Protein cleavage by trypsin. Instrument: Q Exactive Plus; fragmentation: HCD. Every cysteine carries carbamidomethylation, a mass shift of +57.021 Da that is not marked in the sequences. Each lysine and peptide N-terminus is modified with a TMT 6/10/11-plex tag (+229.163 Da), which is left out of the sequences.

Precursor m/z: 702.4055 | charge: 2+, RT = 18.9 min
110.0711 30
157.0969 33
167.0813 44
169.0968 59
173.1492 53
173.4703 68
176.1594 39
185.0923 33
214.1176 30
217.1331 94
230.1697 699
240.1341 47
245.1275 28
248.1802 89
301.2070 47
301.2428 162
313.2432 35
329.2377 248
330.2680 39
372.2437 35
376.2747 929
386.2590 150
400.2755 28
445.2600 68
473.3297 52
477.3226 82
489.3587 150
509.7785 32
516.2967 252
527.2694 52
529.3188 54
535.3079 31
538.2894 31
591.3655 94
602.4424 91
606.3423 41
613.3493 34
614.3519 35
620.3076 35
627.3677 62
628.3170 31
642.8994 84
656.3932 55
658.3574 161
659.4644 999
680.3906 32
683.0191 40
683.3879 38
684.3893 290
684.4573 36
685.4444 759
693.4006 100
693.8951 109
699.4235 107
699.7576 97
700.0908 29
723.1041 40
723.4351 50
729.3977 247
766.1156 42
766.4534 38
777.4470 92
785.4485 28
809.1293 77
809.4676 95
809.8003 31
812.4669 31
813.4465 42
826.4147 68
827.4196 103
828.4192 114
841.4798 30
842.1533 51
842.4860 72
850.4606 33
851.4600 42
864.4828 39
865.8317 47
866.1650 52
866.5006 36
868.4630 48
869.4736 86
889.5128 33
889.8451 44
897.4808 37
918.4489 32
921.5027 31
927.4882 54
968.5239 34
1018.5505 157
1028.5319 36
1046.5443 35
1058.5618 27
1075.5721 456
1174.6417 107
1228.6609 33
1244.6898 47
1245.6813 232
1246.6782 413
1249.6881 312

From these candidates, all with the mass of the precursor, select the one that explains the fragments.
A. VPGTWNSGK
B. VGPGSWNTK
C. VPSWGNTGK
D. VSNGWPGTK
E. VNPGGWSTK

The answer is B, VGPGSWNTK. Matched ions (b and y): 6 for A, 16 for B, 5 for C, 7 for D and 8 for E.

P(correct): 99%
Assignments: [(230.1697, "whole tag"), (301.2428, "a1"), (329.2377, "b1"), (376.2747, "y1"), (386.2590, "b2"), (477.3226, "y2"), (509.7785, "y7(2+)"), (538.2894, "y8(2+)"), (591.3655, "y3"), (627.3677, "b5"), (693.4006, "precursor-H2O(2+)"), (693.8951, "precursor-NH3(2+)"), (777.4470, "y4"), (785.4485, "a6"), (813.4465, "b6"), (864.4828, "y5"), (921.5027, "y6"), (927.4882, "b7"), (1018.5505, "y7"), (1028.5319, "b8"), (1075.5721, "y8")]